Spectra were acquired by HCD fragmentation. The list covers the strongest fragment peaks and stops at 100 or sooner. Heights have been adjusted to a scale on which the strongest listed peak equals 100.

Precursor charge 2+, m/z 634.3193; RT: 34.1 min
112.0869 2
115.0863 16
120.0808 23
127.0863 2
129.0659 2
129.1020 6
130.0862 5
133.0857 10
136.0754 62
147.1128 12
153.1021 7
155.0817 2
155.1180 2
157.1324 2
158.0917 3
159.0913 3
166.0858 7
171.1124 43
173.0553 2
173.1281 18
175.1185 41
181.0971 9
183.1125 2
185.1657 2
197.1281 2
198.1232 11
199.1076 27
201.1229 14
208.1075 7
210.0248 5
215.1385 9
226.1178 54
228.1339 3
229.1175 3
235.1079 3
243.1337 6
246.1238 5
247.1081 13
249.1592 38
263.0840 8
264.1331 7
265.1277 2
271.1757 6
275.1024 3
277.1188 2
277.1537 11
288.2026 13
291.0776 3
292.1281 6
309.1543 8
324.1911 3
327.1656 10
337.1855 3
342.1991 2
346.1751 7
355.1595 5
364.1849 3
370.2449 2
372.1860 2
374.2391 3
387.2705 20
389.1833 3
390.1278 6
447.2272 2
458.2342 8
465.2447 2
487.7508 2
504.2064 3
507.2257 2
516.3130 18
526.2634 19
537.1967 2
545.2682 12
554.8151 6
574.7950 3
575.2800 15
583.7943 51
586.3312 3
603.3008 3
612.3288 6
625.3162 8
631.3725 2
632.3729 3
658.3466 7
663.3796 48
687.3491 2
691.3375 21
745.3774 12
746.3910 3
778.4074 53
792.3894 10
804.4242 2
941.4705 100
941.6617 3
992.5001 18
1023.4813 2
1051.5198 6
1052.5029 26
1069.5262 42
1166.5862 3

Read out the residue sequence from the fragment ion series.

The precursor ion at m/z 634.3193 carries charge 2+, so its neutral mass is 1266.624 Da.

y series, read from the C-terminus, beginning at water plus a proton (19.018):
y1 175.1185: +156.1007 = R
y2 288.2026: +113.0841 = L/I
y3 387.2705: +99.0679 = V
y4 516.3130: +129.0425 = E
y5 663.3796: +147.0666 = F
y6 778.4074: +115.0278 = D
y7 941.4705: +163.0631 = Y
y8 1069.5262: +128.0557 = Q
y9 1166.5862: +97.0600 = P
From the final y ion to the full peptide (MH+): 101.05 = T

b series, N-terminal residue first, counted from a proton (1.007):
b2 199.1076: +198.1003 = a gap that could be P + T
b3 327.1656: +128.0580 = Q

Matched peptide: TPQYDFEVLR. Calculated mass: 1266.624 Da. The mass differences alone cannot distinguish L from I.

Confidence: near certain
Assigned peaks:
112.0869	Imm-R-NH3
120.0808	Imm-F
136.0754	Imm-Y
158.0917	y1-NH3
171.1124	a2
175.1185	y1
181.0971	b2-H2O
198.1232	int. PQ-CO
199.1076	b2
201.1229	int. EV-CO
226.1178	int. PQ
229.1175	int. EV
264.1331	int. QY-CO
271.1757	y2-NH3
277.1188	int. FE
288.2026	y2
292.1281	int. QY
309.1543	b3-H2O
327.1656	b3
370.2449	y3-NH3
387.2705	y3
389.1833	int. PQY
504.2064	int. PQYD
516.3130	y4
526.2634	y8-H2O²⁺
574.7950	y9-H2O²⁺
575.2800	y9-NH3²⁺
583.7943	y9²⁺
625.3162	precursor-H2O²⁺
663.3796	y5
778.4074	y6
941.4705	y7
1051.5198	y8-H2O
1052.5029	y8-NH3
1069.5262	y8
1166.5862	y9
Probably mixed in: EIVLTQSPATLSLSPGER, charge 3, m/z 633.35; its peaks: b2 243.1337, b3 342.1991, y4 458.2342, y5 545.2682, y6 658.3466, y7 745.3774